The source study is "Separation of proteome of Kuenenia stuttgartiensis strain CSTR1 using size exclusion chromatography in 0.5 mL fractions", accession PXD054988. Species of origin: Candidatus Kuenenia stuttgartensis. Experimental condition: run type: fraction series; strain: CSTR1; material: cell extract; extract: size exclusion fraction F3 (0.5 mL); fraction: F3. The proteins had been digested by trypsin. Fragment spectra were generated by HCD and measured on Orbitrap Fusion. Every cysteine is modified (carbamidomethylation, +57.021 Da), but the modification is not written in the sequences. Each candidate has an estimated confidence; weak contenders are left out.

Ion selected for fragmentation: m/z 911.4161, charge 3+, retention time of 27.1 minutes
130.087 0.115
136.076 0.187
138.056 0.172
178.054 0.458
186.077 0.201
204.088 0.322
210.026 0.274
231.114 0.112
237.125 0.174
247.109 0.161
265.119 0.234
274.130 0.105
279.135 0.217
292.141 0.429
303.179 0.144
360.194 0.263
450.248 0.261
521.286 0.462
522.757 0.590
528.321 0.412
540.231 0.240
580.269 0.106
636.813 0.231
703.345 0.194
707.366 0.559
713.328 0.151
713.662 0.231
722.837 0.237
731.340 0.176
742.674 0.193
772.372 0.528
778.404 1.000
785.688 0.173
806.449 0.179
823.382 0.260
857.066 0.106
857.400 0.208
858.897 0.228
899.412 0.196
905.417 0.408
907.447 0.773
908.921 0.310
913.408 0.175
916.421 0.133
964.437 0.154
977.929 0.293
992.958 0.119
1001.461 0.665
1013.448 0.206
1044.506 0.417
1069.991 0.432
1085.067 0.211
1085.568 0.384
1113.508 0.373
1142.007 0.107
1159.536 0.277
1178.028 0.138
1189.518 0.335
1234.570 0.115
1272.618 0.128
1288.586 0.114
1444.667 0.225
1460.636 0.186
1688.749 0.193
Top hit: YTLESHGQTGDVGDLDHEAWAFAGR (prob. 0.99)
Modified residues: none
Monoisotopic mass: 2731.2263 Da
Precursor mass error: +0.1 ppm
Bond coverage: 18 of 24
Observed mass: 2731.226 Da
Specificity: one end was not made by the enzyme
Annotated peaks: 136.076 (imm(Y)) | 237.125 (a2) | 247.109 (b2-H2O) | 265.119 (b2) | 303.179 (y3) | 360.194 (b3-H2O) | 450.248 (y4) | 521.286 (y5) | 522.757 (y9++) | 580.269 (y10++) | 636.813 (y11++) | 703.345 (a6) | 707.366 (y6) | 713.328 (b6-H2O) | 722.837 (y13++) | 731.340 (b6) | 772.372 (y14++) | 778.404 (y7) | 785.688 (y22+++) | 823.382 (y23+++) | 857.066 (y24+++) | 857.400 (y24+++ M+1) | 905.417 (p-H2O+++) | 907.447 (y8) | 908.921 (y17++) | 913.408 (b17++) | 916.421 (b8) | 964.437 (y18-NH3++) | 977.929 (b18++) | 1001.461 (y19++) | 1013.448 (b19++) | 1044.506 (y9) | 1069.991 (y20++) | 1113.508 (y21++) | 1142.007 (b21++) | 1159.536 (y10) | 1178.028 (y22++) | 1189.518 (b11) | 1234.570 (y23++) | 1272.618 (y11) | 1288.586 (b12) | 1444.667 (y13) | 1460.636 (b14) | 1688.749 (b16)